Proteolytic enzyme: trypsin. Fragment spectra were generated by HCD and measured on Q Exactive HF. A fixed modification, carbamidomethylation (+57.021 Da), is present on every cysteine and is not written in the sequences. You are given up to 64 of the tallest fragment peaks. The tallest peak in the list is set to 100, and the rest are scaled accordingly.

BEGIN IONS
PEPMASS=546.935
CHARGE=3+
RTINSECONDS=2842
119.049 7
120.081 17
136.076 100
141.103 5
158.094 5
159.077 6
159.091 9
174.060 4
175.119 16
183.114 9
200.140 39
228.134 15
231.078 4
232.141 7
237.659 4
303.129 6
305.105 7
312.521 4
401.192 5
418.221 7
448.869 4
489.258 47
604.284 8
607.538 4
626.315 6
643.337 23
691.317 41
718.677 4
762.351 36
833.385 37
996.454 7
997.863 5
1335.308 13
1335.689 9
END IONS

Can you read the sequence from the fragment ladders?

Given a precursor m/z of 546.935 and a charge of 3+, the neutral mass equals 1637.783 Da.

y ions read from the C-terminal end; the starting point is water plus a proton (19.018):
y1 175.119: +156.101 = R
y2 232.141: +57.022 = G
y3 418.221: +186.080 = W
y4 489.258: +71.037 = A
y5 604.284: +115.026 = D
y6 691.317: +87.033 = S
y7 762.351: +71.034 = A
y8 833.385: +71.034 = A
y9 996.454: +163.069 = Y
Taking the last y ion from MH+ leaves 642.34 = a stretch that the mass alone does not identify

From the N-terminus, the b series, with one proton (1.007) as its origin:
b2 228.134: +227.127 = a gap, perhaps A + R, or L/I + N, or Q + V
b 643.337: +415.203 = a stretch that the mass alone does not identify

Putting the steps together: {227.127}{415.203}YAASDAWGR. This is not a full sequence.

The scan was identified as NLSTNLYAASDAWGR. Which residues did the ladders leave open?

227.127 = NL (calculated 227.127)
415.203 = STNL (calculated 415.207)
Peptide mass: 1637.780 Da (calculated).

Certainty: 99%
Peaks accounted for: 136.076 = imm. Y; 158.094 = y1-17; 159.077 = int(AS); 159.091 = imm. W; 175.119 = y1; 200.140 = a2; 228.134 = b2; 232.141 = y2; 303.129 = int(STN); 401.192 = y3-17; 418.221 = y3; 489.258 = y4; 604.284 = y5; 626.315 = b6-17; 643.337 = b6; 691.317 = y6; 762.351 = y7; 833.385 = y8; 996.454 = y9